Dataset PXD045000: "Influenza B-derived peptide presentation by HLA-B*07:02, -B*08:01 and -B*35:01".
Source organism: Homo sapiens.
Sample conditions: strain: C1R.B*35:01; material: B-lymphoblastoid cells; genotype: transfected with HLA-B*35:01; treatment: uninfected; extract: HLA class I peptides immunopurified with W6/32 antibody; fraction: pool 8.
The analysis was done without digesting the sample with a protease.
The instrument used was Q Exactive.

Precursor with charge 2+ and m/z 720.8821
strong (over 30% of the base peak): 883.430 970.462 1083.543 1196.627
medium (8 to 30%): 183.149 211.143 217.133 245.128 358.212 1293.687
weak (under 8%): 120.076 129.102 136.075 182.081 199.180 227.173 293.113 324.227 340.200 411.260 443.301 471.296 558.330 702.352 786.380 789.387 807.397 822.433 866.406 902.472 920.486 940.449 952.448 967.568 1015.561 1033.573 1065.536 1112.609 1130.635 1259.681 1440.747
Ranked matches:
1) FPIISPGRVYEY 99%
Modifications: none
Molecular formula: C70H101N15O18
Monoisotopic mass: 1439.7449 Da
Precursor mass error: +3.3 ppm
Backbone bonds with an ion: 9 of 11
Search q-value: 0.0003
Protein match: F-box only protein 3 (FBXO3, Q9UK99)
Residues: 352-363
Protein's organism: Homo sapiens
Order taken from the database: G7-V9
Peak labels: y8+ 970.462 | y9+ 1083.543 | y7+ 883.430 | y10+ 1196.627 | b2+ 245.128 | b3+ 358.212 | internal PI 211.143 | a2+ 217.133 | internal PI-CO 183.149 | y11+ 1293.687 | precursor+ 1440.747 | internal PII 324.227 | a4+ 443.301 | b4+ 471.296 | b11+ 1259.681 | y8-H2O+ 952.448 | b10-H2O+ 1112.609 | internal PIIS 411.260 | b5+ 558.330 | y2-H2O+ 293.113 | internal PGRVYE 702.352 | imm(Y) 136.075 | y9-H2O+ 1065.536 | y6+ 786.380 | y1+ 182.081 | y7-NH3+ 866.406 | b3-H2O+ 340.200 | b10+ 1130.635 | b9+ 967.568